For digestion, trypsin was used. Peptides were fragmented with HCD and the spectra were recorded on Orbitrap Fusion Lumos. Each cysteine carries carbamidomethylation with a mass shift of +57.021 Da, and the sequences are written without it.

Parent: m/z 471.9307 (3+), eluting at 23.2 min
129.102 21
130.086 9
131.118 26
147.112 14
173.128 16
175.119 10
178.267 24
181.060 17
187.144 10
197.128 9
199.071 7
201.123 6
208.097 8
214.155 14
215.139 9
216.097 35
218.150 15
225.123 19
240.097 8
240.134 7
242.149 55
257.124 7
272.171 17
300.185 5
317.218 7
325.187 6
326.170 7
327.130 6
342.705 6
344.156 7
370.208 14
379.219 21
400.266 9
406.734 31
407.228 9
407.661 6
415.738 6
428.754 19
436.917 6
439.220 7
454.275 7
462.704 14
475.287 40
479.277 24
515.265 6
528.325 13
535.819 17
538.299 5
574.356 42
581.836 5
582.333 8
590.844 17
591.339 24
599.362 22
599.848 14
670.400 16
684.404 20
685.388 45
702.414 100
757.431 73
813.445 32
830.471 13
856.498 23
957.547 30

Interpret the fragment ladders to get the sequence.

The precursor at m/z 471.9307, charge 3+, has a neutral mass of 1412.770 Da.

y series | from C-terminus | start H2O + H+ (19.018):
y1 175.119: +156.101 = R
y2 272.171: +97.052 = P
y3 400.266: +128.095 = K
y4 528.325: +128.059 = Q
y5 599.362: +71.037 = A
y6 670.400: +71.038 = A
y7 757.431: +87.031 = S
y8 856.498: +99.067 = V
y9 957.547: +101.049 = T
The last y ion falls 456.23 short of MH+, which corresponds to a gap that this step does not resolve

For the b series, read from the N-terminus and start from a proton (1.007):
b2 216.097: +215.090 = tentatively N + T, or Q + S, order unknown
b3 344.156: +128.059 = Q

Given the precursor mass, the b ion at 344.156 and the y ion at 957.547 break bonds that are 113.08 apart: L/I

Putting the steps together: [gap 215.090]QLTVSAAQKPR. This is not a full sequence. Any L could be I.

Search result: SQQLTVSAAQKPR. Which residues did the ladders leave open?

SQ accounts for the 215.090 gap (calc. 215.091).
Its calculated mass is 1412.774 Da, and the precursor gives 1412.770.

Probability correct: 99%
Annotated peaks: y(1) 175.119, b(2)-NH3 199.071, b(2) 216.097, y(2) 272.171, y(5) 2+ 300.185, b(3)-NH3 327.130, b(3) 344.156, int. QQL 370.208, y(7) 2+ 379.219, y(3) 400.266, y(8) 2+ 428.754, y(9) 2+ 479.277, y(4) 528.325, y(10) 2+ 535.819, y(5)-NH3 582.333, y(11)-H2O 2+ 590.844, y(11)-NH3 2+ 591.339, y(5) 599.362, y(11) 2+ 599.848, y(6) 670.400, y(7) 757.431, y(8) 856.498, y(9) 957.547